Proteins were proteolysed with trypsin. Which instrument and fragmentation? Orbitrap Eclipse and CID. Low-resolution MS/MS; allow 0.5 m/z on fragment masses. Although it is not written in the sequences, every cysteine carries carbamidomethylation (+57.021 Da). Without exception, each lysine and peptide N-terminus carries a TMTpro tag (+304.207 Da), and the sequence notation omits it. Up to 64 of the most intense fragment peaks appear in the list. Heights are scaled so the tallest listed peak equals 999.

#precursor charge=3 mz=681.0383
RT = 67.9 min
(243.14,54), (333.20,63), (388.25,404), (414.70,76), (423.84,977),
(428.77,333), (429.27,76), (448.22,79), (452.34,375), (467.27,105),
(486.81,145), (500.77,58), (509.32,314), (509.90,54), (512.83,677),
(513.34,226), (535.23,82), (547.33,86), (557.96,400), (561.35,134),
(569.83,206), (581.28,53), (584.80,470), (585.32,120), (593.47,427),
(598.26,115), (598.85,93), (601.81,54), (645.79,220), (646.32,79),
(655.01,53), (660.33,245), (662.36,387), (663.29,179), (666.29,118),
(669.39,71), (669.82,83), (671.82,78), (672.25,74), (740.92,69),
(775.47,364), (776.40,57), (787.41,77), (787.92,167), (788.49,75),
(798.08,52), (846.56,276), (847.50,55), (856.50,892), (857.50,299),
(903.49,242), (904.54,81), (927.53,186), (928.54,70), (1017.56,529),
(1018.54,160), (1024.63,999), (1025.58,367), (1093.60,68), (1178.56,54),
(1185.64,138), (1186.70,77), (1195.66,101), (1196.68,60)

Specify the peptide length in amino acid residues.
Peptide length = 18 residues.

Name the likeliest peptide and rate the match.
NGADLAGNPAPVVLDTGR (prob. 99%)

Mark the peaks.
y3: 333.20
b5(2+): 388.25
b6(2+): 423.84
y8(2+): 428.77
y4: 448.22
b7(2+): 452.34
b8(2+): 509.32
y10(2+): 512.83
b3: 547.33
b9(2+): 557.96
y5: 561.35
y11(2+): 569.83
b10(2+): 593.47
y12(2+): 598.26
y6: 660.33
b4: 662.36
b4 iso1: 663.29
b13(2+): 740.92
b5: 775.47
b5 iso1: 776.40
b6: 846.56
b6 iso1: 847.50
y8: 856.50
y8 iso1: 857.50
b7: 903.49
b7 iso1: 904.54
y9: 927.53
y9 iso1: 928.54
b8: 1017.56
b8 iso1: 1018.54
y10: 1024.63
y10 iso1: 1025.58
b10: 1185.64
b10 iso1: 1186.70
y12: 1195.66
y12 iso1: 1196.68

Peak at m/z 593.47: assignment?
m/z 593.47 is labelled b10(2+), which refers to the first 10 residues (NGADLAGNPA), charge 2+.